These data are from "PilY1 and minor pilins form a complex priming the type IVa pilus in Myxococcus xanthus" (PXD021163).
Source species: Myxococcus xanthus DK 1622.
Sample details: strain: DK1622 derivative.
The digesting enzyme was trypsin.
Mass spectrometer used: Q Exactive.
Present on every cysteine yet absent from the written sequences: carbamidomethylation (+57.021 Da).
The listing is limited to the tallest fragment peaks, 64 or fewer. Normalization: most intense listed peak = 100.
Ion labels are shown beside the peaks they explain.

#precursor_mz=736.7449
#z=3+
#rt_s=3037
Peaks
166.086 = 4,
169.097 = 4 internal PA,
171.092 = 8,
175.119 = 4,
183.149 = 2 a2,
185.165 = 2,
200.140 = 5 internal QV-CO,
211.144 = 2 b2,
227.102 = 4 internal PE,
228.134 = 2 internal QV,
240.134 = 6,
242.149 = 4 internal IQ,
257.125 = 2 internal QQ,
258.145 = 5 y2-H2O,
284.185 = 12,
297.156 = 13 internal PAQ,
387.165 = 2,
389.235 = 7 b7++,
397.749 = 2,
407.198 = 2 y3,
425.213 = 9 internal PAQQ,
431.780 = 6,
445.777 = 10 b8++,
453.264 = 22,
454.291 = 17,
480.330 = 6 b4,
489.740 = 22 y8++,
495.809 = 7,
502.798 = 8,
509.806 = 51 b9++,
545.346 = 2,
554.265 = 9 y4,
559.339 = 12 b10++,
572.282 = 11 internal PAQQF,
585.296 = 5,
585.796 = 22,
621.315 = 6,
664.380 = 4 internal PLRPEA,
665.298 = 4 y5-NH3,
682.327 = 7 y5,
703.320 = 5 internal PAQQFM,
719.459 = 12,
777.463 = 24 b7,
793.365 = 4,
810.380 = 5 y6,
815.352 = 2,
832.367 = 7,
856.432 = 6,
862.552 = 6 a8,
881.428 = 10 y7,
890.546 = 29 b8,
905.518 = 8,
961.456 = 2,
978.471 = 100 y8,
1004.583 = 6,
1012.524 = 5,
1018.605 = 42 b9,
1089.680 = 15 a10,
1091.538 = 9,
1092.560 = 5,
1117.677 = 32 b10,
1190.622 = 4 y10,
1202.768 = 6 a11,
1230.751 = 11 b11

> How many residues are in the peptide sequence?
It has 19 residues.

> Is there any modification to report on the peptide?
No, none to report.

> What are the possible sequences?
1. LPLRPEAIQVIPAQQFMEK (prob. 0.99)

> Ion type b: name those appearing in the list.
b2, b4, b7, b8, b9, b10 and b11.

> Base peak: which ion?
m/z 978.471 is identified as y8, representing the last 8 residues (PAQQFMEK), charge 1+.